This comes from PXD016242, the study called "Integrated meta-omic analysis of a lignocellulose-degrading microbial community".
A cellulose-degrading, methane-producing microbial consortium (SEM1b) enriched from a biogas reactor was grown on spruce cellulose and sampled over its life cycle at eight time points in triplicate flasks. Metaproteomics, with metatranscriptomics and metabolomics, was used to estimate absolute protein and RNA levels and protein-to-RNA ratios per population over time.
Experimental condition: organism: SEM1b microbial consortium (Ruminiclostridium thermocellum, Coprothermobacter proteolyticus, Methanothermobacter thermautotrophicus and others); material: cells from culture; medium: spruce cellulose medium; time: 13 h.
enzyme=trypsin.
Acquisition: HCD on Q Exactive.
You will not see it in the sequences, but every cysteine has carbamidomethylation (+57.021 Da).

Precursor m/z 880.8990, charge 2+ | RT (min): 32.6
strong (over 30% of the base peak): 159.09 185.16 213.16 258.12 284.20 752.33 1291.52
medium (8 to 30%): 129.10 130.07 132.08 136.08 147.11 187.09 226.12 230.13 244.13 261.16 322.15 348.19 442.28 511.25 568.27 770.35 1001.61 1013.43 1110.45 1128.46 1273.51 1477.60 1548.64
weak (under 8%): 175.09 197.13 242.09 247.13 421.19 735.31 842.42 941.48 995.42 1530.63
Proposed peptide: LVAWYDNEW(+15.99)GYSNK (fairly confident, 90%)
Modifications: oxidation on W9
Theoretical neutral mass: 1759.7842 Da
Precursor mass error: -0.4 ppm
Cleavages seen: 11 of 13
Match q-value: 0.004
Order taken from the database: L1-V2, N7-E8
Annotated peaks: 129.10 -> y1-H2O, 136.08 -> imm(Y), 147.11 -> y1, 159.09 -> imm(W), 185.16 -> a2, 213.16 -> b2, 230.13 -> int AW-CO, 244.13 -> y2-NH3, 258.12 -> int AW, 261.16 -> y2, 284.20 -> b3, 348.19 -> y3, 421.19 -> int AWY, 511.25 -> y4, 568.27 -> y5, 752.33 -> y6-H2O, 770.35 -> y6, 995.42 -> y8-H2O, 1013.43 -> y8, 1110.45 -> y9-H2O, 1128.46 -> y9, 1273.51 -> y10-H2O, 1291.52 -> y10, 1477.60 -> y11, 1530.63 -> y12-H2O, 1548.64 -> y12